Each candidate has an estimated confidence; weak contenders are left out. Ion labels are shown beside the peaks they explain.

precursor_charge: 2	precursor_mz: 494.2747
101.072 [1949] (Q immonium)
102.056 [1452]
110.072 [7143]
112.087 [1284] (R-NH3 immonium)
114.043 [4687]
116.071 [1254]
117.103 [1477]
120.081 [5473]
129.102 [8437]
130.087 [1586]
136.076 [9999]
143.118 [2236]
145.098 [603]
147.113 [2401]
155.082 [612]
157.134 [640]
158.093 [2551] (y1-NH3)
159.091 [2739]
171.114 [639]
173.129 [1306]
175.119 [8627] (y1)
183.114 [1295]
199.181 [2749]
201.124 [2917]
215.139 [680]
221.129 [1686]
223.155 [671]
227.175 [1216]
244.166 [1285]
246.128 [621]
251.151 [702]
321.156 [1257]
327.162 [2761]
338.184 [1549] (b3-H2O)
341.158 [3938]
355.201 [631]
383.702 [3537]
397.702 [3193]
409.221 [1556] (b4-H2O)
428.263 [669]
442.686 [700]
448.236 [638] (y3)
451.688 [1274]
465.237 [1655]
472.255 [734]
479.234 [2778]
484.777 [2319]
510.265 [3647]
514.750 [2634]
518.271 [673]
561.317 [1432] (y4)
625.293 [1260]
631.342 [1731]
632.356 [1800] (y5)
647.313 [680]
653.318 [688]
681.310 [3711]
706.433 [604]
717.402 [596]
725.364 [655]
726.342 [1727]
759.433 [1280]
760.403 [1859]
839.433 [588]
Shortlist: {"LNQALC(+57.02)LR": 0.90}
Modifications: carbamidomethylation on C6
Chemical formula: C41H74N14O12S
Matched intensity: 16%
Backbone bonds with an ion: 4 of 7
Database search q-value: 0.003
Protein match: Sperm-associated antigen 5 (SPAG5, Q96R06)
Species: Homo sapiens
Precursor neutral mass: 986.535 Da

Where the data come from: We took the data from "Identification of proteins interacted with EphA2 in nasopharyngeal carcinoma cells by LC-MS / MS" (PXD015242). The analysed material came from Homo sapiens. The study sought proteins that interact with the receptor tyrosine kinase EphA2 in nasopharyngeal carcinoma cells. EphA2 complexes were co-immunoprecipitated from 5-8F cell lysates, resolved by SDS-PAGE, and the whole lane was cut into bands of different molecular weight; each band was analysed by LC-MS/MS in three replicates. Sample conditions: strain: 5-8F nasopharyngeal carcinoma cell line; material: cell lysate; health: nasopharyngeal carcinoma; extract: anti-EphA2 co-immunoprecipitate, SDS-PAGE in-gel tryptic digest. Proteolysis: trypsin. The instrument in this experiment was Q Exactive; ions were fragmented by HCD.